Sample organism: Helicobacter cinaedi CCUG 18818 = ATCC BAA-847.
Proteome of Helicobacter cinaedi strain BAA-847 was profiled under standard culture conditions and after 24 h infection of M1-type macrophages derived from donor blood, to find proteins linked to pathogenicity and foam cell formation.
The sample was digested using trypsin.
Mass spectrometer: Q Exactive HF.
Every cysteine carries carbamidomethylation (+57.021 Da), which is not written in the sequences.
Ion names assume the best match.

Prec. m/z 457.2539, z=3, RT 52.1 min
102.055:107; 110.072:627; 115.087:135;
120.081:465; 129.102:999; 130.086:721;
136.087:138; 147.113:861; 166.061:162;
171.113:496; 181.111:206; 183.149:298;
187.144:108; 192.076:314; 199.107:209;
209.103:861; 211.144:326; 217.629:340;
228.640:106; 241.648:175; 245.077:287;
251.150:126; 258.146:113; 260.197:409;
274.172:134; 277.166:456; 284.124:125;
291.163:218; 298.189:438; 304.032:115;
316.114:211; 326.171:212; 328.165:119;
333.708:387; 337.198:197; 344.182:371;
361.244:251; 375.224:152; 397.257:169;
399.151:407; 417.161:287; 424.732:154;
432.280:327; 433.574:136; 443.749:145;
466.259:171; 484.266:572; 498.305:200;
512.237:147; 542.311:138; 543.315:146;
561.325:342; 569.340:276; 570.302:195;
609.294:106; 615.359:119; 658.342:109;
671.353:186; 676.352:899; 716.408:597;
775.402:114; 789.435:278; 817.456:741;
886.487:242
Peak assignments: 147.11 y1 +K, 260.20 y2 +I, 361.24 y3 +T, 432.28 y4 +A, 561.33 y5 +E, 676.35 y6 +D, 789.44 y7 +L, 886.49 y8 +P, 443.75 y8++, 433.57 y11+++ +HKF, 209.10 b2 +AH, 337.20 b3 +K, 484.27 b4 +F, 291.16 b5++ +P, 129.10 y1-H2O, 130.09 y1-NH3, 543.32 y5-H2O, 658.34 y6-H2O, 466.26 b4-H2O, 183.15 PL-CO internal, 211.14 PL internal, 245.08 DE internal, 316.11 DEA internal, 326.17 PLD internal, 417.16 DEAT internal, 102.06 imm E, 110.07 imm H, 120.08 imm F
Call: AHKFPLDEATIK, 0.99
PTMs: none | Formula: C63H100N16O18 | Monoisotopic mass: 1368.7402 Da | Backbone bonds with an ion: 11 of 11 | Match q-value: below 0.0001 | Observed mass: 1368.740 Da